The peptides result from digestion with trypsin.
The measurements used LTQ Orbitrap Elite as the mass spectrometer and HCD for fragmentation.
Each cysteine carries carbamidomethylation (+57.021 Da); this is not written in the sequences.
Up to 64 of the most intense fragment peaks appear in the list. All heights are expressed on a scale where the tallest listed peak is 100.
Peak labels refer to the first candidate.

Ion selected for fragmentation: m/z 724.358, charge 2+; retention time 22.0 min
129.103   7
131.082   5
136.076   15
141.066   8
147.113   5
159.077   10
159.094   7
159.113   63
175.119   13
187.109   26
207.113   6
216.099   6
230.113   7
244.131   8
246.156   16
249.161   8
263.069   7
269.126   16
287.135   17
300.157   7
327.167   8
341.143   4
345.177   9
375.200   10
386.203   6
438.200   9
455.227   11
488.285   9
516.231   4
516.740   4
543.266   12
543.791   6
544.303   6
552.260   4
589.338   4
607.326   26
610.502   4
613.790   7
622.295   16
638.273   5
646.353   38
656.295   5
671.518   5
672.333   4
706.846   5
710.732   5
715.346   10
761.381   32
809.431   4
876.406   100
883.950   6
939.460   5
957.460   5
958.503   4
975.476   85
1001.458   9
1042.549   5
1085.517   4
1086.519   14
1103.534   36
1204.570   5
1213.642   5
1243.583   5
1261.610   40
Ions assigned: y1 (175.119), y2 (246.156), y3 (375.200), y4 (488.285), y5 (589.338), y6 (646.353), y7 (761.381), y8 (876.406), y9 (975.476), y10 (1103.534), y11 (1204.570), y12 (1261.610), b2 (187.109), b3 (244.131), b4 (345.177), y9-H2O (957.460), y10-H2O (1085.517), y10-NH3 (1086.519), y10-H2O 2+ (543.266), y12-H2O (1243.583), y12-H2O 2+ (622.295), y13-NH3 2+ (672.333), b4-H2O (327.167), b5-H2O (455.227), a2 (159.113), precursor-H2O 2+ (715.346), internal GT-CO (131.082), internal GT-H2O (141.066), internal GT (159.077), internal TQ (230.113), internal GTQ-H2O (269.126), internal GTQ (287.135), internal VGTQ (386.203)
Top candidate: SVGTQVDDGTLEAR 99%
Elemental formula: C58H98N18O25; Backbone bonds with an ion: 12 of 13; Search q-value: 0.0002